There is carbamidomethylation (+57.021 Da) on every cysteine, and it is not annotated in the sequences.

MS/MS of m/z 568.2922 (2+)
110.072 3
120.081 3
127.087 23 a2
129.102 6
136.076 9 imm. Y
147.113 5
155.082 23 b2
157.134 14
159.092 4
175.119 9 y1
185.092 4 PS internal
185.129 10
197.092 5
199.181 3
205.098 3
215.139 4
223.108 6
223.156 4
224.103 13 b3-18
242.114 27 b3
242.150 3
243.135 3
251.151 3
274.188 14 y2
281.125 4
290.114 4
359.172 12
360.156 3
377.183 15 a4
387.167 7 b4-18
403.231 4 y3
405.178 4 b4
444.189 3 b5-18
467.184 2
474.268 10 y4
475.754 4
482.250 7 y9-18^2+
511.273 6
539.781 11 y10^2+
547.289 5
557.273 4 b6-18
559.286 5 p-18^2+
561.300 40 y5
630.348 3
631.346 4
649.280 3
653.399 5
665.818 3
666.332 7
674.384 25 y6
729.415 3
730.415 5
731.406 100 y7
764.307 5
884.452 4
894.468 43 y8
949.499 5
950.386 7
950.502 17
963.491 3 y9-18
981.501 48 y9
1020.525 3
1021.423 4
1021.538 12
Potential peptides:
#1 GPSYGLSAEVR: very high, 99%
Elemental formula: C49H78N14O17; Monoisotopic mass: 1134.5669 Da; Explained intensity: 69%; Bonds covered: 10 of 10; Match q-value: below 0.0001; Protein match: Calponin (Cnn2, A0A8C2LX15); Species: Cricetulus griseus; Residues the ladder does not order: none
Another precursor seems to contribute: IAWDDEETR [z=2] - 185.129 b2, 649.280 y5, 764.307 y6, 950.386 y7, 1021.423 y8

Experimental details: The sample originates from Cricetulus griseus. Experimental condition: strain: CHO-K1GS (non-antibody producing); material: cell pellet; medium: CD FortiCHO with 4 mM L-glutamine; treatment: cycloheximide before harvest; dose: 100 µg/ml for 5 min; time: 96 h (exponential phase). Proteins were subjected to digestion with trypsin. Precursors were fragmented using HCD; instrument: Orbitrap Eclipse.